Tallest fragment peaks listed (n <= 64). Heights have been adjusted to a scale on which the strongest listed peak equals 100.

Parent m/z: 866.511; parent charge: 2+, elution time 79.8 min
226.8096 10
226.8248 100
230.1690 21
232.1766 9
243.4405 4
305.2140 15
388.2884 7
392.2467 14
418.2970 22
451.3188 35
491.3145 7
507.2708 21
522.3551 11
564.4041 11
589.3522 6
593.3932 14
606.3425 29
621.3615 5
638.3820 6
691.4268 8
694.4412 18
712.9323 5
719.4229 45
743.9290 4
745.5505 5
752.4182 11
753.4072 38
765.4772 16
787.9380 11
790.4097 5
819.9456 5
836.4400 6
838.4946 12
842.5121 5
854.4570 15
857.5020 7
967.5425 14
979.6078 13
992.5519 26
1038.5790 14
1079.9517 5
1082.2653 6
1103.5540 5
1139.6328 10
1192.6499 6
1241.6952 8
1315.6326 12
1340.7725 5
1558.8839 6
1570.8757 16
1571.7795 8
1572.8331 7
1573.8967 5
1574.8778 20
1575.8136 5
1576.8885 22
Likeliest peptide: (+304.21)-SVFDTLATAAK(+304.21)
Confidence: firm, 99%
Next best: none
Modified residues: a TMTpro tag on the N-terminus and a TMTpro tag on K11; Elemental formula: C66[13C]14H132N14[15N]4O23; Monoisotopic mass: 1731.0064 Da; Intensity explained: 36%; Bond coverage: 10 of 10; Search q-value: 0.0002; Precursor neutral mass: 1731.007 Da; Order not shown by the fragments: none
What each peak is:
  305.2140 whole tag
  392.2467 b1
  451.3188 y1
  491.3145 b2
  522.3551 y2
  593.3932 y3
  621.3615 y9++
  638.3820 b3
  694.4412 y4
  753.4072 b4
  765.4772 y5
  836.4400 b5-H2O
  854.4570 b5
  857.5020 parent-H2O++
  967.5425 b6
  979.6078 y7
  1038.5790 b7
  1139.6328 b8
  1192.6499 b9-H2O
  1241.6952 y9
  1340.7725 y10

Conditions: Cleaved with trypsin. Acquisition was done on Orbitrap Fusion Lumos.